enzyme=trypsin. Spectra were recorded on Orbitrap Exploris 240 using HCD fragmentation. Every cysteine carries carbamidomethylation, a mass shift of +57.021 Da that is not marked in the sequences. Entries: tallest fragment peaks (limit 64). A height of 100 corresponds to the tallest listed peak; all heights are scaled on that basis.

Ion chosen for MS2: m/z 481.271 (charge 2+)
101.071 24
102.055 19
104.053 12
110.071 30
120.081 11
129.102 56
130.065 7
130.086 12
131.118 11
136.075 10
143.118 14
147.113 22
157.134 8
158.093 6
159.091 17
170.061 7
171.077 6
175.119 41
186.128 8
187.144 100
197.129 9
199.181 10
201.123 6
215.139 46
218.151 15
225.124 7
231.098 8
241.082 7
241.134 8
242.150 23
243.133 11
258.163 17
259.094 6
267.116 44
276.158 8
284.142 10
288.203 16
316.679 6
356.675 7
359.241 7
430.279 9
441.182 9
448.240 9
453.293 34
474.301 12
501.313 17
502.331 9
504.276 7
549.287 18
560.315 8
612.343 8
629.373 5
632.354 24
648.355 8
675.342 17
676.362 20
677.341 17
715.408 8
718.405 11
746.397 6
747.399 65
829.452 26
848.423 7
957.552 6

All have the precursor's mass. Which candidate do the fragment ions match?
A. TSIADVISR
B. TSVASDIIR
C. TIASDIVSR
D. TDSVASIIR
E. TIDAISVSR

TIASDIVSR, candidate C.

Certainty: confident
Ions assigned: 175.119 is y1+ | 474.301 is y4+ | 676.362 is y6+ | 747.399 is y7+ | 215.139 is b2+ | 158.093 is y1-NH3+ | 197.129 is b2-H2O+ | 187.144 is a2+